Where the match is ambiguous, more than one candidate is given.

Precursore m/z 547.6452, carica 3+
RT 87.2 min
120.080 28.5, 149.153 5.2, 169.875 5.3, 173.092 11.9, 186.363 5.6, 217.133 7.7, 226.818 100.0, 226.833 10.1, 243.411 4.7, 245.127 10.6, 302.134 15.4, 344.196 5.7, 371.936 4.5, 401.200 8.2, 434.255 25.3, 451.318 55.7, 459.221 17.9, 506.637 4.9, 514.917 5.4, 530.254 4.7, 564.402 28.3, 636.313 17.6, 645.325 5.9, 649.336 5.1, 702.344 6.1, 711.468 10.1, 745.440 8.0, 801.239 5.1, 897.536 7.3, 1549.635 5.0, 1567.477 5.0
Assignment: TAEVPFVDAFIK[TMTpro] (prob. 99%)
Calculated monoisotopic mass: 1639.9146 Da; Cleavages seen: 8 of 11; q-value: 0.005; From protein: Ribosome maturation factor RimM (rimM, Q6ML96); Organism: Bdellovibrio bacteriovorus; Observed mass: 1639.914 Da; Residues the ladder does not order: T1-A2, P5-F6, D8-A9
Peaks accounted for: 451.318 = y1; 120.080 = imm F; 564.402 = y2; 459.221 = PFVD internal; 302.134 = b3; 173.092 = b2; 711.468 = y3; 401.200 = b4; 897.536 = y5; 645.325 = b6; 344.196 = VPF internal

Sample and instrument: enzyme=trypsin. The mass spectrometer was Orbitrap Fusion Lumos.